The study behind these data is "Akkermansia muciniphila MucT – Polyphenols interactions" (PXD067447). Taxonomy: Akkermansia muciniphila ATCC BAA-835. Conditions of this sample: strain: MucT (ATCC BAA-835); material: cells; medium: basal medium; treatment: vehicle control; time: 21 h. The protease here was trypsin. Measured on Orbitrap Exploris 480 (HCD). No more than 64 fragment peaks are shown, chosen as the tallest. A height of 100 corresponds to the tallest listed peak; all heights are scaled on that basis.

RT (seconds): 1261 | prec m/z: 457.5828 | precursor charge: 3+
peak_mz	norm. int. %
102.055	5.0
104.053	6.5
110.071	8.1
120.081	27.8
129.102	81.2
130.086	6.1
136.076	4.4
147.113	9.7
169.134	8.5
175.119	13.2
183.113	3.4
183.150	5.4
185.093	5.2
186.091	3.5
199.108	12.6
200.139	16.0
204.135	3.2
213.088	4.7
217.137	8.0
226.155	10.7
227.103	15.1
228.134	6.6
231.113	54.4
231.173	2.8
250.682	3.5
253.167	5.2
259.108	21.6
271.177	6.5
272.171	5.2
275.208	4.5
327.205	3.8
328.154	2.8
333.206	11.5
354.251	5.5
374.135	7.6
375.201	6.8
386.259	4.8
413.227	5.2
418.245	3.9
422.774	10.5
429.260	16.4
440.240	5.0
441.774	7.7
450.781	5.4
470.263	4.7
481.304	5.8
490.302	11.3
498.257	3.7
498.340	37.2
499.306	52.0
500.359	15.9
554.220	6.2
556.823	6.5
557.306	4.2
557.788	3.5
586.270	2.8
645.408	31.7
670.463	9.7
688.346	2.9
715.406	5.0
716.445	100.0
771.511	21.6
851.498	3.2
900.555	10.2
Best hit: [Gln->pyro-Glu]-QFDPETGLPKKK, confident, 99%
Chemical formula: C63H99N15O19 | Precursor error: +1.8 ppm | Bond coverage: 8 of 11 | Protein match: Glucan endo-1,3-beta-D-glucosidase (Amuc_0724, B2UQ26) | Position in protein: 279-290 | Protein's organism: Akkermansia muciniphila | Neutral mass: 1369.727 Da | Residues whose order the peaks leave open: Q1-F2, G7-L8, P9-K10
Annotation:
129.102 → y(1)-H2O
231.113 → a(2)
499.306 → y(9)^2
120.081 → imm F
259.108 → b(2)
771.511 → y(7)
500.359 → y(4)
333.206 → y(9)^3
490.302 → y(9)-H2O^2
900.555 → y(8)
147.113 → y(1)
670.463 → y(6)
441.774 → y(8)-H2O^2
374.135 → b(3)
556.823 → y(10)^2
130.086 → y(1)-NH3
354.251 → int. PKK
450.781 → y(8)^2
102.055 → imm E
386.259 → y(7)^2
275.208 → y(2)
498.257 → int. PETGL
250.682 → y(4)^2
328.154 → int. PET
Probably co-isolated: AKAFPILR [z=2] - y(1) 175.119, b(2) 200.139, b(3) 271.177, b(4) 418.245, y(4) 498.340, y(5) 645.408, y(6) 716.445